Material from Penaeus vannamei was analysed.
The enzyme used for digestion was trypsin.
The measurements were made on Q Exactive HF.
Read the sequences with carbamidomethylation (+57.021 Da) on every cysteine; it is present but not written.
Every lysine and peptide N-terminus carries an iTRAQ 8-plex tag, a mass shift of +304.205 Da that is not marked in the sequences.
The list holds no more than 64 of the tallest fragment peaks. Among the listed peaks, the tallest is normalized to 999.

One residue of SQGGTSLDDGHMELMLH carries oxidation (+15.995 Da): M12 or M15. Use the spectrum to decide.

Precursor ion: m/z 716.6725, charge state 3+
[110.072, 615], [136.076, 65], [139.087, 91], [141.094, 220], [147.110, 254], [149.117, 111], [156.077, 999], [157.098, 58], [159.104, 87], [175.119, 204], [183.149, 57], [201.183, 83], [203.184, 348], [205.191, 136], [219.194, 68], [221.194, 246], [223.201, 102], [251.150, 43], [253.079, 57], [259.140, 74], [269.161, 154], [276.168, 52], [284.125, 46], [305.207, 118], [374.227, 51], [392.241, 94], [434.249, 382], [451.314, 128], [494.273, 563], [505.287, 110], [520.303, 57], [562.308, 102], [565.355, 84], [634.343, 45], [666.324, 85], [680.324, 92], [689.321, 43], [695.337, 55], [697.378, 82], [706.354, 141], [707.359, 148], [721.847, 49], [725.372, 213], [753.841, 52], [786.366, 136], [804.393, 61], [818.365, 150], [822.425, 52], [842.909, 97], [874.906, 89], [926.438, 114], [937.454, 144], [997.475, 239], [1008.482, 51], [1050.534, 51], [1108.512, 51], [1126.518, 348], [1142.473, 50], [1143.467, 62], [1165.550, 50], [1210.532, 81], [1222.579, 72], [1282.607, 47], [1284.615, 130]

The peptide is SQGGTSLDDGHM(ox)ELMLH; the site is M12. Modification at M12 explains b12++ at 753.841, b13++ at 818.365 and b14++ at 874.906; modification at M15 does not.

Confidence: 98%
Interpreted peaks:
ion	m/z
y1	156.077
y2	269.161
b1	392.241
b2	520.303
b4	634.343
b6	822.425
b8	1050.534
b9	1165.550
b10	1222.579
b11++	680.324
b12++	753.841
b13++	818.365
b14++	874.906
y2-H2O	251.150
precursor-CH4SO+++	695.337
H immonium	110.072